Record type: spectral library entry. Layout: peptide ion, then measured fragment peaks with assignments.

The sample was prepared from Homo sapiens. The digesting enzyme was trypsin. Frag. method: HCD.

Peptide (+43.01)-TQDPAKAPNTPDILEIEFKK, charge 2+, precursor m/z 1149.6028
[129.103,76%][y1-H2O] [138.056,12%] [147.113,10%][y1]
[244.093,14%][internal-QD] [275.208,19%][y2] [276.172,13%][internal-FK]
[297.192,69%][internal-PAK] [299.171,7%] [345.141,17%]
[350.219,13%] [368.229,27%][internal-PAKA] [388.147,17%][b3]
[392.295,12%] [410.308,18%] [412.220,11%][internal-DPAK]
[422.277,15%][y3] [428.316,15%] [464.337,14%]
[468.173,7%][b4-NH3] [485.199,16%][b4] [551.318,17%][y4]
[595.378,12%] [613.394,9%] [641.316,10%]
[664.397,10%] [694.352,13%] [712.357,15%]
[737.361,11%][b7-H2O] [738.342,12%][b7-NH3] [755.368,39%][b7]
[956.035,41%][y17(2+)] [1019.618,12%][y8] [1128.109,29%]
[1128.592,32%] [1141.097,23%][prec-NH3(2+)] [1231.699,25%][y10]
[1543.841,100%][y13] [1614.878,49%][y14] [1615.854,25%]
[1665.827,12%]
Confidence in the match: 99%

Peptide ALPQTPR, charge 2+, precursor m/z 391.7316
[110.073,9%] [115.088,2%] [120.082,3%]
[129.103,9%] [130.066,3%] [130.087,2%]
[136.077,7%] [149.024,100%] [157.134,25%][a2]
[159.093,7%] [167.035,11%] [175.120,13%][y1]
[185.129,3%][b2] [198.126,3%][internal-PQ-CO] [220.120,3%]
[221.105,6%] [226.120,8%][internal-PQ] [249.100,7%]
[255.146,2%][y2-NH3] [259.149,3%] [272.174,6%][y2]
[290.665,3%][y5-H2O(2+)] [291.158,7%][y5-NH3(2+)] [299.671,58%][y5(2+)]
[312.180,12%] [327.169,2%][internal-PQT] [373.221,20%][y3]
[379.234,3%] [379.570,3%] [385.175,2%]
[423.212,2%] [441.224,3%] [483.268,3%][y4-H2O]
[484.255,6%][y4-NH3] [501.281,23%][y4] [554.311,2%]
[598.334,61%][y5] [600.351,2%] [629.309,2%]
[698.800,2%]
Confidence in the match: 99%

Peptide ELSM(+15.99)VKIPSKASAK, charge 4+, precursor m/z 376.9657
[110.072,6%] [120.081,8%] [129.066,13%]
[129.103,100%][y1-H2O] [130.087,18%][y1-NH3] [136.039,5%]
[136.076,18%] [141.066,12%] [141.103,6%]
[143.082,11%] [147.113,18%][y1] [154.050,13%]
[171.077,12%] [175.120,6%] [197.129,71%]
[215.139,7%][a2] [218.150,7%][y2] [225.123,7%][b2-H2O]
[228.171,19%] [235.075,16%] [263.139,27%]
[270.182,8%] [305.183,14%][y3] [313.188,10%][internal-PSK]
[322.151,6%] [324.167,7%] [334.144,11%][internal-SM(+15.99)V]
[341.255,7%][internal-VKI] [344.703,8%][y7(2+)] [358.210,10%][y4-H2O]
[421.221,12%] [441.181,8%] [459.192,6%][b4-H2O]
[504.314,7%][y5] [542.297,6%][internal-PSKASA] [575.325,7%]
[591.349,16%][y6] [670.389,7%][y7-H2O] [688.400,37%][y7]
[801.485,9%][y8]
Confidence in the match: 99%